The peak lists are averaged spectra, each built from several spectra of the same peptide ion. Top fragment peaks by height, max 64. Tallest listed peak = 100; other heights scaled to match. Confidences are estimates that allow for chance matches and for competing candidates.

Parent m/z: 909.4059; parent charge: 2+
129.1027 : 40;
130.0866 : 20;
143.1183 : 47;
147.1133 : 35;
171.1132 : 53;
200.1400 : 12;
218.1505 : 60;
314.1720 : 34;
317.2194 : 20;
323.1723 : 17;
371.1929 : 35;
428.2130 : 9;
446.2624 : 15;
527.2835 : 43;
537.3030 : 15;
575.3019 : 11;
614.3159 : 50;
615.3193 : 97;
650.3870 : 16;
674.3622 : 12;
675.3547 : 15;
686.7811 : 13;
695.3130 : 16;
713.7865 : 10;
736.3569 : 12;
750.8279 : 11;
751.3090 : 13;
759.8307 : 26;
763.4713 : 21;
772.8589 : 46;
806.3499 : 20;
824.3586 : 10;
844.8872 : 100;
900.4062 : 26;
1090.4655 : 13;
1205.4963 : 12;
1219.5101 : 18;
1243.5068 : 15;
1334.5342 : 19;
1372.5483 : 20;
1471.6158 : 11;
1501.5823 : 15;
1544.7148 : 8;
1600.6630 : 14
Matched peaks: y1 147.1133, y2 218.1505, y3 317.2194, y4 446.2624, y5 575.3019, y6 674.3622, y8 1219.5101, y9 1334.5342, y11 2+ 759.8307, y12 2+ 824.3586, b2 171.1132, b4 371.1929, b7 736.3569, b9 1243.5068, b10 1372.5483, b10 2+ 686.7811, b11 1501.5823, b11 2+ 751.3090, b12 1600.6630, y1-H2O 129.1027, y1-NH3 130.0866, y2-H2O 200.1400, y11-H2O 2+ 750.8279, a2 143.1183, parent-H2O 2+ 900.4062, int EAL 314.1720
Best candidate: AVEALDHC[Glutathione]VEEVAK
Probability: 99%
Also possible: none close
Modifications: glutathionylation on C8; Molecular formula: C74H120N20O29S2; Calculated mass: 1816.7971 Da; Matched intensity: 54%; Bonds covered: 12 of 13

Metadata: The sample analysed here came from Escherichia coli. Fragmentation used: HCD.